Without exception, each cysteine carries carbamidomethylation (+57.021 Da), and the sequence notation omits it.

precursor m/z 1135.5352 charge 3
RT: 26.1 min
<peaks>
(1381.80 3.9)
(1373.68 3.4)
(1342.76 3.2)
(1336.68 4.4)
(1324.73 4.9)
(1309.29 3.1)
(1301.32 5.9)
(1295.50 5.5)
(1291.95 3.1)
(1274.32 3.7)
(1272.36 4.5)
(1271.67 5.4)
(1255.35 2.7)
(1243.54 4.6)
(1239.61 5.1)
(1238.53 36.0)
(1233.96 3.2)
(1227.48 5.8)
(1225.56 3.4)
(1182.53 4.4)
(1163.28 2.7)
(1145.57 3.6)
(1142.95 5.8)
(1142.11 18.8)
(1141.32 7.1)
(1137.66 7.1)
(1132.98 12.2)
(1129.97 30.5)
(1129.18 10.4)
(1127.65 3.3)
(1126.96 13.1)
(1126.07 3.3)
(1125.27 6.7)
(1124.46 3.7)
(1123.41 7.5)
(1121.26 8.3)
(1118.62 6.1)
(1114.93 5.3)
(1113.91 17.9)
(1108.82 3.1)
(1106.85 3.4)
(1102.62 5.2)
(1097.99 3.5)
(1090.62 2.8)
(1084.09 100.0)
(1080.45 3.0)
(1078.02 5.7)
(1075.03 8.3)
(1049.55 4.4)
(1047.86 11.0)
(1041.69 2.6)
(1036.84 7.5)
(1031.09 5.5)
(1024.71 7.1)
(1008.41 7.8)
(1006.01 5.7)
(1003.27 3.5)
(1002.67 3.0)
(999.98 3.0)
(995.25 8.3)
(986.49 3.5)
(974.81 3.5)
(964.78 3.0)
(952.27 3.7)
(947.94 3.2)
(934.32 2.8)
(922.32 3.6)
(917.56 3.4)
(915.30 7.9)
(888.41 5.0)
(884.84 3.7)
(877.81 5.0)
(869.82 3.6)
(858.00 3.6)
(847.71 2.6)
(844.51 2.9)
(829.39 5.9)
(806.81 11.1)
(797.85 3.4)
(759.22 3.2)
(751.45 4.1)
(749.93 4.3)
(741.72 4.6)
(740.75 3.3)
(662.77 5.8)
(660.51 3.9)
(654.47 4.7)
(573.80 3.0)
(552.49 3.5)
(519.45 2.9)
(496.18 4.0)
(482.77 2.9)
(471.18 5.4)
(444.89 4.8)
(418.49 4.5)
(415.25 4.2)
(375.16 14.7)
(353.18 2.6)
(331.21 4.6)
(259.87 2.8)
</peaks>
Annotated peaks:
  331.21 y2
  375.16 y6²⁺
  806.81 b16-H2O²⁺ or y14²⁺
  1075.03 y19-H2O²⁺
  1084.09 y19²⁺
  1129.97 precursor-H2O³⁺
  1238.53 b12
  1239.61 b12 13C
  1295.50 b13
  1324.73 y11
Likeliest peptide: SSSRGPSYSTIN[+0.9840]GYTAYISSPSYVETESTRR
Est. probability: 98%
Modified residues: deamidation on N12
Elemental formula: C145H222N40O55
Theoretical neutral mass: 3403.5804 Da
Share of listed intensity explained: 33%
Source protein: Aggrecan core protein (CELE_T23E7.2, H2KZS2)
Measured neutral mass: 3403.584 Da

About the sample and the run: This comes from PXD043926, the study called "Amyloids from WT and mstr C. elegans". The sample comes from Caenorhabditis elegans. Conditions of this sample: strain: N2; genotype: wild type; material: whole worms; time: young adult; extract: amyloid enrichment (water-recovered, NaCl-precipitated insoluble fraction). Protease used: trypsin. Spectra were acquired by HCD fragmentation; the instrument was Orbitrap Fusion Lumos. Fragment tolerance: 0.5 m/z.